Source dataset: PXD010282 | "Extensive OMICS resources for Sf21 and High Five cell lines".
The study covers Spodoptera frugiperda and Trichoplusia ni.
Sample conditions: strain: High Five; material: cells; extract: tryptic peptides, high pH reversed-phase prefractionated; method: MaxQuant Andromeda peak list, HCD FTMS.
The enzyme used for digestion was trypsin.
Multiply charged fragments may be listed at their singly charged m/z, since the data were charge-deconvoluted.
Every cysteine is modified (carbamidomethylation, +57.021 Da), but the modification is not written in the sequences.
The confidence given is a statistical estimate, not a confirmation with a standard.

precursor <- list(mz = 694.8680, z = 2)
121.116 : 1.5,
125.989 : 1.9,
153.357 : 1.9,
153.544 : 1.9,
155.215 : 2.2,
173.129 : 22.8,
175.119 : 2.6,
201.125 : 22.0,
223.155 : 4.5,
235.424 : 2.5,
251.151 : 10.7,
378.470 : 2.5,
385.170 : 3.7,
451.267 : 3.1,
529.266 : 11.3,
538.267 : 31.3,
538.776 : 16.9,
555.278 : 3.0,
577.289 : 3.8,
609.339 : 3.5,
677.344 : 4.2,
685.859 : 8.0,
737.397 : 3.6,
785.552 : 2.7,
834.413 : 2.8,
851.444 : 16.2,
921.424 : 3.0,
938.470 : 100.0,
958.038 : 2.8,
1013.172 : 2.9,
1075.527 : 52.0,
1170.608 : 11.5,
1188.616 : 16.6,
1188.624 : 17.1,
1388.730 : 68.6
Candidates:
#1 TVLHSNQFSVTR, almost certain, 99%
Modifications: none
Molecular formula: C60H97N19O19
Theoretical neutral mass: 1387.7208 Da
Precursor mass error: +0.5 ppm
Bond coverage: 7 of 11
Source protein: Endoplasmic reticulum-Golgi intermediate compartment protein 3 (LOC113501558, A0A7E5WD15)
Precursor neutral mass: 1387.721 Da
Peaks accounted for:
121.116 : 1.5 = ?,
125.989 : 1.9 = ?,
153.357 : 1.9 = ?,
153.544 : 1.9 = ?,
155.215 : 2.2 = ?,
173.129 : 22.8 = a2,
175.119 : 2.6 = y1,
201.125 : 22.0 = b2,
223.155 : 4.5 = LH-CO internal,
235.424 : 2.5 = ?,
251.151 : 10.7 = LH internal,
378.470 : 2.5 = ?,
385.170 : 3.7 = ?,
451.267 : 3.1 = b4,
529.266 : 11.3 = y9-H2O 2+,
538.267 : 31.3 = y9 2+,
538.776 : 16.9 = ?,
555.278 : 3.0 = ?,
577.289 : 3.8 = ?,
609.339 : 3.5 = y5,
677.344 : 4.2 = ?,
685.859 : 8.0 = parent-H2O 2+,
737.397 : 3.6 = y6,
785.552 : 2.7 = ?,
834.413 : 2.8 = y7-NH3,
851.444 : 16.2 = y7,
921.424 : 3.0 = y8-NH3,
938.470 : 100.0 = y8,
958.038 : 2.8 = ?,
1013.172 : 2.9 = ?,
1075.527 : 52.0 = y9,
1170.608 : 11.5 = y10-H2O,
1188.616 : 16.6 = y10,
1188.624 : 17.1 = ?,
1388.730 : 68.6 = parent